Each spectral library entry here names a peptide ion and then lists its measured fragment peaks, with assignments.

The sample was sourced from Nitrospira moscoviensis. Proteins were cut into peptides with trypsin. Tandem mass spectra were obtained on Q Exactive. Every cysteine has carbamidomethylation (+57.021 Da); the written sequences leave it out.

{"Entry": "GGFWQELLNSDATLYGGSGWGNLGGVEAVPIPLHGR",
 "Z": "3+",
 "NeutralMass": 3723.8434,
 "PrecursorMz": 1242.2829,
 "mz": [258.107, 262.117, 272.173, 290.171, 298.117, 306.158, 309.164, 315.142, 325.111, 331.139, 334.154, 339.165, 345.155, 347.209, 348.202, 352.170, 355.124, 369.197, 371.192, 403.169, 410.136, 414.196, 420.201, 430.192, 444.187, 448.196, 462.210, 468.207, 471.186, 474.198, 482.277, 502.197, 533.287, 548.258, 559.228, 562.309, 576.256, 579.334, 615.277, 644.310, 653.320, 660.282, 672.310, 688.277, 692.418, 705.301, 712.300, 729.326, 730.314, 762.368, 772.443, 773.356, 789.469, 800.378, 801.367, 818.381, 822.357, 875.377, 888.541, 892.392, 914.434, 915.450, 925.436, 931.463, 959.573, 987.495, 1015.520, 1088.614, 1097.059, 1098.519, 1158.556, 1187.682, 1204.592, 1223.556, 1239.648, 1240.123, 1244.707, 1288.615, 1297.669, 1301.737, 1340.670, 1397.689, 1404.644, 1414.806, 1445.706, 1454.729, 1510.759, 1528.852, 1575.760, 1585.883, 1771.926, 1781.902, 1828.957, 1881.806, 1915.989, 1973.001, 1974.028, 2030.036, 2193.079, 2692.762],
 "intensity": [323, 452, 183, 198, 826, 240, 166, 962, 169, 189, 493, 234, 181, 173, 208, 209, 212, 872, 449, 171, 250, 311, 709, 221, 337, 1077, 193, 181, 211, 283, 188, 276, 170, 184, 461, 454, 312, 5786, 299, 344, 195, 182, 289, 469, 240, 517, 295, 301, 181, 182, 216, 407, 10000, 289, 311, 699, 227, 177, 1302, 302, 199, 223, 219, 380, 1426, 193, 293, 1456, 263, 173, 173, 292, 263, 177, 181, 237, 632, 188, 202, 1841, 265, 293, 255, 587, 257, 501, 243, 269, 200, 1063, 277, 191, 465, 176, 271, 347, 298, 1031, 604, 188],
 "annotation": ["internal QE", "b3", "", "y5^2+", "", "internal FW-28", "", "internal WQ", "", "internal SGW", "internal FW", "", "", "", "internal PLH", "y3-17", "", "y3", "internal QEL", "", "", "", "a4", "b4-18", "internal WQE", "b4", "internal FWQ", "", "", "", "y4", "", "", "a5", "b5-17", "y5-17", "b5", "y5", "", "", "", "", "", "b6-17", "y6", "b6", "", "", "", "", "y7-17", "", "y7", "b7-18", "b7-17", "b7", "", "", "y8", "", "b8-17", "", "", "b8", "y9", "", "y21^2+", "y10", "y22^2+", "", "", "y11", "", "", "y25^2+", "", "y12", "", "", "y13", "y27^2+", "y28^2+", "", "y14", "y29-17^2+", "", "y30^2+", "y15", "", "y16", "y17", "", "y18", "", "y19", "y20", "", "y21", "y22", ""]}
Probability: 0.99

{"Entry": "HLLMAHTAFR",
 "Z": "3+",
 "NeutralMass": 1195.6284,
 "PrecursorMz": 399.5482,
 "mz": [83.061, 84.044, 84.081, 86.097, 93.045, 104.053, 110.071, 112.087, 114.091, 115.086, 116.070, 119.049, 120.080, 129.102, 138.066, 158.091, 166.060, 169.133, 173.091, 175.118, 175.975, 178.133, 181.108, 185.164, 187.975, 189.992, 190.097, 199.180, 199.976, 201.991, 206.128, 209.102, 215.114, 217.136, 219.148, 223.154, 225.991, 227.174, 232.139, 233.163, 234.123, 239.113, 244.165, 245.130, 249.991, 250.013, 251.149, 252.007, 253.987, 260.012, 268.002, 271.996, 276.006, 280.001, 290.144, 292.002, 294.017, 298.652, 305.160, 307.163, 312.176, 316.169, 322.185, 331.208, 340.143, 342.681, 346.221, 351.686, 364.232, 369.679, 393.223, 393.544, 393.878, 394.219, 408.202, 420.198, 425.230, 444.290, 450.244, 453.224, 459.242, 476.260, 476.724, 477.239, 494.269, 504.254, 521.285, 526.263, 538.311, 566.311, 596.300, 613.312, 631.332, 684.350, 702.363, 725.340, 815.387, 833.404, 834.396, 839.385],
 "intensity": [238, 220, 240, 2242, 204, 519, 10000, 267, 221, 117, 162, 1731, 4153, 332, 239, 332, 139, 384, 132, 1838, 258, 440, 163, 412, 244, 218, 121, 535, 197, 439, 158, 299, 115, 376, 357, 1431, 127, 476, 206, 374, 123, 155, 115, 136, 551, 142, 1539, 138, 297, 194, 1917, 157, 563, 372, 147, 257, 116, 316, 320, 981, 228, 430, 333, 231, 153, 310, 490, 220, 499, 234, 611, 153, 163, 130, 143, 283, 130, 414, 209, 204, 308, 132, 626, 152, 1561, 143, 117, 349, 183, 433, 326, 167, 399, 214, 362, 138, 175, 317, 139, 249],
 "annotation": ["", "", "", "imm L/I", "", "imm M", "imm H", "imm R-17", "", "", "", "", "imm F", "", "", "y1-17", "", "", "internal TA", "y1", "", "", "internal AH-28", "", "", "", "", "internal LL-28", "", "", "", "internal AH", "", "internal LM-28", "", "a2", "", "internal LL", "", "", "", "internal HT", "", "internal LM", "", "", "b2", "", "", "", "", "", "", "", "", "", "", "", "y2-17", "y5-18^2+", "", "y5^2+", "y2", "", "internal MAH", "y6-18^2+", "b3-18", "y6^2+", "b3", "", "y3", "precursor-18^3+", "precursor-17^3+", "", "y7-18^2+", "", "", "", "", "internal LMAH", "", "y4-18", "", "y4-17", "y4", "", "y9-18^2+", "", "a5", "b5", "", "y5-18", "y5", "y6-18", "y6", "", "y7-18", "y7", "", ""]}
Probability: 0.99

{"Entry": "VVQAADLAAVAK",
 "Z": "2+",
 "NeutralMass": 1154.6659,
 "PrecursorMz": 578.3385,
 "mz": [84.045, 84.081, 86.097, 91.058, 92.915, 96.939, 101.071, 102.055, 104.052, 104.410, 110.071, 117.102, 117.597, 120.081, 129.102, 130.086, 167.054, 171.148, 172.107, 175.118, 199.143, 209.054, 218.149, 228.134, 239.094, 317.217, 327.199, 355.070, 356.068, 369.139, 388.254, 454.219, 459.293, 470.264, 470.395, 470.586, 514.271, 553.262, 572.374, 702.337, 758.440, 829.460, 902.259, 940.501, 957.522],
 "intensity": [2554, 2484, 6299, 1262, 950, 1024, 4805, 1143, 1173, 1030, 1021, 1083, 890, 1495, 3792, 809, 2036, 10000, 898, 1869, 2646, 892, 2000, 1075, 1818, 1294, 1165, 1118, 2125, 1372, 1697, 942, 1948, 4409, 1185, 1112, 1035, 1168, 1140, 1497, 2205, 2308, 1124, 1044, 944],
 "annotation": ["imm Q-17", "imm K-17", "imm L/I", "", "", "", "imm Q", "", "", "", "", "", "", "", "y1-18", "y1-17", "", "a2", "", "", "b2", "", "y2", "internal VQ", "", "y3", "b3", "", "", "", "y4", "", "y5", "y10-18^2+", "", "", "", "", "y6", "", "y8", "", "", "y10-17", ""]}
Probability: 0.99

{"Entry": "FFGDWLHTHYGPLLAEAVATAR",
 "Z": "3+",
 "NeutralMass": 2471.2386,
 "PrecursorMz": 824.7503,
 "mz": [169.748, 171.112, 173.090, 175.118, 183.112, 183.148, 185.127, 185.163, 197.127, 199.179, 201.122, 205.462, 209.038, 211.143, 212.102, 213.159, 215.137, 227.100, 227.174, 229.117, 239.113, 240.169, 245.126, 249.158, 266.150, 267.148, 280.164, 284.161, 288.204, 295.144, 297.190, 307.175, 308.160, 311.171, 320.122, 324.227, 325.185, 326.184, 343.162, 359.133, 361.197, 418.240, 438.268, 467.194, 517.309, 558.732, 571.261, 587.308, 588.347, 608.282, 609.272, 625.297, 639.304, 664.335, 681.298, 682.312, 693.361, 699.360, 700.398, 713.347, 717.387, 759.792, 769.366, 771.413, 772.884, 777.870, 786.368, 788.424, 805.384, 814.432, 842.468, 844.940, 853.939, 901.505, 925.986, 952.465, 970.512, 983.032, 1003.525, 1004.502, 1010.534, 1011.038, 1014.594, 1067.085, 1081.045, 1089.552, 1090.569, 1099.572, 1111.642, 1168.658, 1170.631, 1283.679, 1331.722, 1420.697, 1468.772, 1469.796, 1817.542, 2144.785],
 "intensity": [798, 1277, 897, 6147, 856, 3386, 1448, 797, 784, 2551, 1082, 780, 1098, 2498, 3601, 1014, 953, 1135, 886, 998, 1364, 912, 964, 1089, 684, 9683, 877, 795, 800, 1492, 839, 1456, 2856, 985, 1161, 985, 7295, 927, 805, 1057, 1185, 2383, 836, 1476, 2759, 853, 870, 5024, 4985, 936, 1093, 948, 1335, 1032, 1118, 1014, 940, 1492, 1635, 867, 4973, 1012, 1094, 1394, 1556, 1074, 1522, 10000, 1220, 976, 2954, 1375, 1135, 6021, 1059, 1061, 1403, 1163, 1371, 1030, 2617, 4043, 1055, 2732, 1205, 2338, 994, 1678, 3081, 4810, 4399, 1722, 3113, 1639, 1910, 1691, 1019, 920],
 "annotation": ["", "internal AV", "internal AT", "y1", "", "internal PL-28", "internal LA", "", "", "internal LL-28", "", "", "", "internal PL", "", "", "", "", "internal LL", "", "internal HT", "", "", "", "", "a2", "", "", "", "b2", "", "", "", "", "internal FGD", "internal PLL", "", "", "", "internal GDW", "", "y4", "", "b4", "y5", "", "b9^2+", "", "y6", "", "", "", "", "", "b11^2+", "", "", "", "", "", "y7", "", "", "y8-17", "", "", "b13^2+", "y8", "", "", "", "y16-18^2+", "y16^2+", "y9", "", "", "", "", "y18^2+", "", "", "", "y10", "", "y20-17^2+", "y20^2+", "", "", "y11", "y12", "", "", "y13", "", "y14", "", "", ""]}
Probability: 0.99

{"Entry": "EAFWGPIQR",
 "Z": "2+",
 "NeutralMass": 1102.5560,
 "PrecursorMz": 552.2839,
 "mz": [84.045, 84.081, 86.097, 87.055, 88.039, 91.058, 96.946, 101.071, 102.055, 104.053, 110.071, 112.087, 117.586, 120.080, 128.724, 129.102, 129.559, 130.065, 136.075, 143.106, 143.117, 147.112, 149.044, 150.044, 155.081, 157.133, 159.091, 167.055, 168.055, 169.052, 171.112, 173.091, 173.128, 175.086, 175.118, 183.076, 183.112, 183.148, 187.086, 198.248, 201.086, 201.121, 205.517, 209.043, 221.083, 223.080, 225.042, 226.042, 227.020, 227.040, 239.094, 239.117, 241.091, 257.159, 269.125, 286.151, 295.104, 297.099, 299.060, 301.058, 302.149, 303.177, 304.159, 306.158, 330.140, 334.153, 355.066, 369.121, 370.121, 371.116, 439.265, 496.286, 513.310, 570.333, 726.343, 756.409, 836.167, 903.471, 953.807],
 "intensity": [823, 1032, 6030, 527, 569, 1003, 661, 456, 1149, 1201, 1953, 743, 423, 10000, 385, 1782, 390, 1486, 1787, 423, 2124, 1332, 1229, 398, 1241, 591, 5044, 3323, 834, 674, 826, 2502, 462, 1251, 3389, 1638, 503, 684, 1027, 459, 3523, 898, 432, 451, 1528, 1033, 3848, 2126, 549, 1624, 8726, 684, 4272, 1227, 443, 721, 960, 866, 2229, 1375, 452, 500, 1294, 605, 487, 994, 801, 481, 681, 547, 530, 457, 2878, 8491, 943, 4116, 561, 704, 450],
 "annotation": ["imm E-18", "", "imm L/I", "", "", "", "", "imm Q", "a1", "", "", "imm R-17", "", "imm F", "", "", "", "", "", "", "", "", "", "", "internal GP", "", "imm W", "", "", "", "", "a2", "", "", "y1", "b2-18", "", "", "", "", "b2", "", "", "", "", "", "", "", "", "", "", "", "", "y4^2+", "", "y2-17", "", "", "", "", "", "y2", "", "internal FW-28", "b3-18", "internal FW", "", "", "", "", "", "y4-17", "y4", "y5", "", "y6", "", "y7", ""]}
Probability: 0.99